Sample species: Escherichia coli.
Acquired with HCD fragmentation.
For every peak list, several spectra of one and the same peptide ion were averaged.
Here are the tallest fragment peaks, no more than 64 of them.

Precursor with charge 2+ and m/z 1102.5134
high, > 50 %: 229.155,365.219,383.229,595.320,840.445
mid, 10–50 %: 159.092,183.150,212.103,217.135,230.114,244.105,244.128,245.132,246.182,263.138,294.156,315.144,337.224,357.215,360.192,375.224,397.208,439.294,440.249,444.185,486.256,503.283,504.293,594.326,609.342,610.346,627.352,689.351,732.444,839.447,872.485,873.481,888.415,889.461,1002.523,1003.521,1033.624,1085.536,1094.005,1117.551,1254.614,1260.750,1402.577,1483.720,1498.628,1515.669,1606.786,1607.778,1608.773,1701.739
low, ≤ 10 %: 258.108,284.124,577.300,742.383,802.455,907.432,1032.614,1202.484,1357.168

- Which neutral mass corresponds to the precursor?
  Computed: 2203.012 Da. Method: (m/z − 1.00728) × 2.

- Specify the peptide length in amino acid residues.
  Residue count: 18.

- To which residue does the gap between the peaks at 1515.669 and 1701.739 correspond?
  Subtraction gives 186.070, which matches the residue mass of tryptophan (W) (186.079).

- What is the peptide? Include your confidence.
  WGFSGWTQHDEAIWQEVK, probability 99%

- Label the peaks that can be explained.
  - 246.18: y2 +VK
- 375.22: y3 +E
- 503.28: y4 +Q
- 689.35: y5 +W
- 802.46: y6 +I
- 873.48: y7 +A
- 1002.52: y8 +E
- 1117.55: y9 +D
- 1254.61: y10 +H
- 1483.72: y12 +TQ
- 907.43: y15^2 +SGW
- 244.11: b2 +WG
- 1202.48: b10
- 1402.58: b12 +EA
- 1515.67: b13 +I
- 1701.74: b14 +W
- 229.16: y2-17
- 357.22: y3-18
- 486.26: y4-17
- 1498.63: b13-17
- 1094.01: parent-17^2
- 444.19: int(WQE)
- 159.09: imm W
- 1003.52: y8 iso1

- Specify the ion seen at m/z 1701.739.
  m/z 1701.739 corresponds to b14, i.e. the first 14 residues (WGFSGWTQHDEAIW), charge 1+.

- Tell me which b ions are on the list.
  b2, b10, b12, b13 and b14.